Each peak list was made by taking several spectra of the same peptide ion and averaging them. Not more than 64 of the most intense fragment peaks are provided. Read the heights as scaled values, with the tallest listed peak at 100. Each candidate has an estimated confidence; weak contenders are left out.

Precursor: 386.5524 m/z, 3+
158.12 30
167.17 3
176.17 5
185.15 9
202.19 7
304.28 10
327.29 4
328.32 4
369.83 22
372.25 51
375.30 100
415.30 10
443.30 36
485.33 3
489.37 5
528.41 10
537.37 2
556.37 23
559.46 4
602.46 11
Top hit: YAHALNLISR [90%]
Formula: C52H84N16O14 | Calculated mass: 1156.6353 Da | Share of listed intensity explained: 77% | Bonds covered: 4 of 9 | Order taken from the database: Y1-H3, N6-L7, I8-R10
Peaks accounted for:
- 375.30: y3
- 602.46: y5
- 372.25: b3
- 443.30: b4
- 556.37: b5
- 158.12: y1-NH3
- 415.30: a4
- 528.41: a5

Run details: The material is from Zea mays. Fragmentation was done with HCD. Fragment tolerance: 0.5 m/z.